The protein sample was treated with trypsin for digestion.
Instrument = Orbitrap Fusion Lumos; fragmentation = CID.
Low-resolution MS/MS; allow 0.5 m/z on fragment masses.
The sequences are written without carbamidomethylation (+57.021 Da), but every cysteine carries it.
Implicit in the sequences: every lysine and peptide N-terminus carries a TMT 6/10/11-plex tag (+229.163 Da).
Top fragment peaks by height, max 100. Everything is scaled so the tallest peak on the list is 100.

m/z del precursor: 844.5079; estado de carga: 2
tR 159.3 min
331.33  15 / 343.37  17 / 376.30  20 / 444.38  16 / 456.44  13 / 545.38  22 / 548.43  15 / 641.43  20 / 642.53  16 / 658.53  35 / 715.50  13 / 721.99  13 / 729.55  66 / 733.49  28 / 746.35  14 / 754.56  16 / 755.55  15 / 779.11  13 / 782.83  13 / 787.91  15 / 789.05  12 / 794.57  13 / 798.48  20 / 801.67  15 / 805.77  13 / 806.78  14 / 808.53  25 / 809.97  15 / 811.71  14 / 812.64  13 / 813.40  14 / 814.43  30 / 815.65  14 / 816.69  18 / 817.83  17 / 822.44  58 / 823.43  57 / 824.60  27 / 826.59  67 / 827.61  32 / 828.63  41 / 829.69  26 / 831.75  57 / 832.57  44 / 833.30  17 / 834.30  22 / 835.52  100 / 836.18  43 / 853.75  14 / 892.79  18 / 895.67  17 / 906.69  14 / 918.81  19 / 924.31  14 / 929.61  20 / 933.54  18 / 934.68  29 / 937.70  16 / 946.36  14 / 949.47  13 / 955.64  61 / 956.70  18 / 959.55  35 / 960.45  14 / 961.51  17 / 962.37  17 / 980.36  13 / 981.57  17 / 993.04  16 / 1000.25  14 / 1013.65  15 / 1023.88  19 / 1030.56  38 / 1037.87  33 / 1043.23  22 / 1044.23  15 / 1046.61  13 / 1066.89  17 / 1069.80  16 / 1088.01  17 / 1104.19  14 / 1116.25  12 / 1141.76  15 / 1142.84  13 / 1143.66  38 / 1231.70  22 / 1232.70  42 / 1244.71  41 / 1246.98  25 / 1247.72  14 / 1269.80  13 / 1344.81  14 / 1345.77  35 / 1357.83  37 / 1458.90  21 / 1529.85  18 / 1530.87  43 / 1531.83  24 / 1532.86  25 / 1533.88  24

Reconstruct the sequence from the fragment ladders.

Precursor m/z 844.5079, charge 2+, neutral mass 1687.001 Da.

The y ladder begins at 19.018 (water plus a proton) and is read from the C-terminus:
y? 733.49: +714.47 = a mass that would fit K(+229.16) + K(+229.16)
y? 959.55: +226.06 = a gap, perhaps E + P, or L/I + L/I
y? 1030.56: +71.01 = A
y? 1143.66: +113.10 = L/I
y? 1244.71: +101.05 = T
y? 1357.83: +113.12 = L/I
Step from the final y ion to the whole peptide (MH+): 330.18 = T with the terminal +229.16

From a start of one proton (1.007), the b ions read from the N-terminal end:
b1 331.33: +330.32 = T with the terminal +229.16
b2 444.38: +113.05 = L/I
b3 545.38: +101.00 = T
b4 658.53: +113.15 = L/I
b5 729.55: +71.02 = A
b7 955.64: +226.09 = a gap, perhaps E + P, or L/I + L/I
b8 1141.76: +186.12 = W
b9 1269.80: +128.04 = Q
From the end of the b ladder to the whole peptide (MH+, less water): 400.20 = a gap (residues unknown)

Together the steps give TLTLA<gap 226.09>WQ<gap 400.20>, with each open stretch written as its mass. Any L could be I.

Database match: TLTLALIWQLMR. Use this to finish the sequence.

The gap of 226.09 is LI, calculated 226.168.
The gap of 400.20 is LMR, calculated 400.226.
Peptide mass: 1687.006 Da (calculated).

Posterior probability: 99%
Peaks accounted for:
* 733.49 = y5
* 959.55 = y7
* 1030.56 = y8
* 1143.66 = y9
* 1244.71 = y10
* 1357.83 = y11
* 331.33 = b1
* 444.38 = b2
* 545.38 = b3
* 658.53 = b4
* 729.55 = b5
* 955.64 = b7
* 1141.76 = b8
* 1269.80 = b9
* 937.70 = b7-18
* 835.52 = prec-18^2+
* 956.70 = b7 isotope
* 960.45 = y7 isotope